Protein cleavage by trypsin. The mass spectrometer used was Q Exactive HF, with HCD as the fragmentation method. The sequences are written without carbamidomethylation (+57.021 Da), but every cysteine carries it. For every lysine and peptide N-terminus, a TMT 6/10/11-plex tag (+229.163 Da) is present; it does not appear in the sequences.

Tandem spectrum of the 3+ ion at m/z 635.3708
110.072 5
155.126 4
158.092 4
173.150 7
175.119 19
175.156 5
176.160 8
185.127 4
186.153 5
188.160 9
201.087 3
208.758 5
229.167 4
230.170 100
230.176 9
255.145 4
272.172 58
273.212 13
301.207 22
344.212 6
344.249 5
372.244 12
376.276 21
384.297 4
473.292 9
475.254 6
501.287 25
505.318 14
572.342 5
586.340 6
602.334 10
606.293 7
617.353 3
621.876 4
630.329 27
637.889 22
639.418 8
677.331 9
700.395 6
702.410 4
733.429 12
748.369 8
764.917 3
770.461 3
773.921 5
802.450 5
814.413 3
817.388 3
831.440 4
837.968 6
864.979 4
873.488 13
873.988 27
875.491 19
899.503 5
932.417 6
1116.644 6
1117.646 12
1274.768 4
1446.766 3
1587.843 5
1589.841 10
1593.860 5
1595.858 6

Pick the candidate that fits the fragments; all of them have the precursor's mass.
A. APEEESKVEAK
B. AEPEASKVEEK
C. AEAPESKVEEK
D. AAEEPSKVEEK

(D)
How many b and y ions does each candidate match? 4 for A, 9 for B, 11 for C and 15 for D.

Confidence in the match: near certain, 99%
Fragment assignments:
cleaved tag	230.17
b4	630.33
b3	501.29
y7(2+)	637.89
b1	301.21
y1	376.28
y2	505.32
a1	273.21
b2	372.24
y4	733.43
a4	602.33
a3	473.29
b9(2+)	700.40
b7(2+)	586.34
a2	344.25
y10(2+)	802.45
int. PSKVEE	899.50
y8(2+)	702.41
y7	1274.77
int. PSKVE	770.46
b10(2+)	764.92
b6	814.41